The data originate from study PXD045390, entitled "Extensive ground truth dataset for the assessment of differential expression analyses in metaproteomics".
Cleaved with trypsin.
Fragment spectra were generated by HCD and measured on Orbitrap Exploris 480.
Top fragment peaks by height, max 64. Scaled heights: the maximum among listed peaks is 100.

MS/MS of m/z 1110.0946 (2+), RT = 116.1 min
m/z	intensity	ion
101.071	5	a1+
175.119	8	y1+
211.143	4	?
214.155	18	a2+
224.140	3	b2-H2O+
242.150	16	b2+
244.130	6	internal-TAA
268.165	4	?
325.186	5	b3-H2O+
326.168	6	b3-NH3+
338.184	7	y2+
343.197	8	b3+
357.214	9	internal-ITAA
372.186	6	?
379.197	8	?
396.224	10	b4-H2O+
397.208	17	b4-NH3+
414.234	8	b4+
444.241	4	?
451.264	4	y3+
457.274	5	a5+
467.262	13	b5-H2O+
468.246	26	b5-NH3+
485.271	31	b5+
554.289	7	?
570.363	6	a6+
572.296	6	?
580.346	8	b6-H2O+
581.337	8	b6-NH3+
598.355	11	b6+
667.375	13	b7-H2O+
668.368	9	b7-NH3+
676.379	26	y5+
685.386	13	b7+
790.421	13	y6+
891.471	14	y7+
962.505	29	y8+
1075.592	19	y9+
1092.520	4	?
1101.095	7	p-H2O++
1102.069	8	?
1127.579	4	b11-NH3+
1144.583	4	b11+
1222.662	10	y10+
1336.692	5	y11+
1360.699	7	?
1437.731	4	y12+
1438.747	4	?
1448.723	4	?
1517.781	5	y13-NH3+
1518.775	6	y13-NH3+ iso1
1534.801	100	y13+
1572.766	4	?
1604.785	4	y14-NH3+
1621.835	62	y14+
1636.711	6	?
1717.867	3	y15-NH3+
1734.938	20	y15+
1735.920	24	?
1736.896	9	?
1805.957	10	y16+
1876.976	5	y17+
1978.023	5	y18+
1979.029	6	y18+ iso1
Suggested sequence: QITAALSPTNFIATNPQLYR - 99%
Mods: none
Monoisotopic mass: 2218.1746 Da
Error: +0.0 ppm
Order not shown by the fragments: Q1-I2, P16-Q17